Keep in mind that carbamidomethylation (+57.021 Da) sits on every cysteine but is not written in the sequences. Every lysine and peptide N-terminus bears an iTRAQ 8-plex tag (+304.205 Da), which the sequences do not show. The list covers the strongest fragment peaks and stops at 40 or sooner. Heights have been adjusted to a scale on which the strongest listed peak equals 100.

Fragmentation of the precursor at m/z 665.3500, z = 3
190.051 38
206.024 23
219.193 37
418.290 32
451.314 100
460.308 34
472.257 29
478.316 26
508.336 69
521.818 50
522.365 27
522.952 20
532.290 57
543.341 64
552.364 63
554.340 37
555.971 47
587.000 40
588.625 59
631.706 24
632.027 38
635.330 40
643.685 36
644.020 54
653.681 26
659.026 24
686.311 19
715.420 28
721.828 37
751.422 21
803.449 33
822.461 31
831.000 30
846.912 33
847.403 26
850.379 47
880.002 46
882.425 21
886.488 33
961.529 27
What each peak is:
451.31	y1 +K
552.36	y2 +T
715.42	y3 +Y
886.49	y5 +GN
418.29	b1 +L
803.45	b5
961.53	b7 +SA
644.02	prec-CH4SO+++
Call: LGQAESAM[Oxidation]GNYTK - high, 99%
Modifications: oxidation on M8
Formula: C71[13C]14H140N22[15N]2O28S
Calculated mass: 1993.0400 Da
Mass error: -5.9 ppm
Share of listed intensity explained: 24%
Organism: Phaeodactylum tricornutum
Precursor neutral mass: 1993.028 Da
Residues the ladder does not order: G2-E5, S6-A7, G9-N10

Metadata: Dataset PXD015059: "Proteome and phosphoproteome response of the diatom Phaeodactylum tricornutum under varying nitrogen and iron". Source organism: Phaeodactylum tricornutum. Sample details: material: cells. The peptides come from proteins digested with trypsin. Spectra from LTQ Orbitrap Velos.